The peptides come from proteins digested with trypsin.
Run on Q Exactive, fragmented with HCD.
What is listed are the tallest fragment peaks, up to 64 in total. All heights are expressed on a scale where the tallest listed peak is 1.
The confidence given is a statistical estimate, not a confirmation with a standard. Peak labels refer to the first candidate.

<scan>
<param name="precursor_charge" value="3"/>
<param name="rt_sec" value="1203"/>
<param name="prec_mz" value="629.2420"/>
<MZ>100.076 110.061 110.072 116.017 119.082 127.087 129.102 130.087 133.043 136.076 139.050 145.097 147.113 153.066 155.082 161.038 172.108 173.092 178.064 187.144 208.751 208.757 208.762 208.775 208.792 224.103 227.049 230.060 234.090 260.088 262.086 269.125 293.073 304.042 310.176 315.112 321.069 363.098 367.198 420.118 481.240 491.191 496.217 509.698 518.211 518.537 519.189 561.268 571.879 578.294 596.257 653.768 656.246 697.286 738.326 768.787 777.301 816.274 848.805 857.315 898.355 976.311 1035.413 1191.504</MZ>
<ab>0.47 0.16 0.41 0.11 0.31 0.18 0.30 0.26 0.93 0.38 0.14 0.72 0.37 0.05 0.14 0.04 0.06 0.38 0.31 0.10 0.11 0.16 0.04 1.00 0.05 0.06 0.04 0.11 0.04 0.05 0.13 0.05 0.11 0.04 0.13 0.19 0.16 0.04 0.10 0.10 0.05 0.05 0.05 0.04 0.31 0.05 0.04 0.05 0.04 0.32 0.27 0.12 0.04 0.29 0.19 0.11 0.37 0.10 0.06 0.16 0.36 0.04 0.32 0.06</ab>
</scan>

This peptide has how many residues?
16 residues.

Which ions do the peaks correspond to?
{"133.043": "imm C(cam)", "145.097": "a2", "110.072": "imm H", "173.092": "b2", "136.076": "imm Y", "147.113": "y1", "777.301": "y13^2", "898.355": "y7", "578.294": "y5", "1035.413": "y8", "518.211": "y8^2", "129.102": "y1-H2O", "697.286": "y12^2", "596.257": "y10^2", "130.087": "y1-NH3", "315.112": "b3-H2O", "738.326": "y6", "857.315": "y14^2", "321.069": "internal C[Carbamidomethyl]C[Carbamidomethyl]", "155.082": "b2-H2O", "310.176": "y2", "262.086": "internal TC[Carbamidomethyl]", "653.768": "y11^2", "768.787": "y13-NH3^2", "293.073": "internal C[Carbamidomethyl]C[Carbamidomethyl]-CO", "367.198": "y3", "420.118": "internal C[Carbamidomethyl]SDG", "1191.504": "y10", "848.805": "y14-NH3^2", "269.125": "internal PNG", "518.537": "y13^3", "260.088": "internal SDG", "481.240": "y4", "561.268": "y5-NH3", "363.098": "internal C[Carbamidomethyl]SD", "234.090": "internal TC[Carbamidomethyl]-CO", "509.698": "y8-NH3^2", "571.879": "y14^3"}

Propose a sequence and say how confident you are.
ATC[Carbamidomethyl]C[Carbamidomethyl]SDGVHC[Carbamidomethyl]C[Carbamidomethyl]PNGYK, probability 99%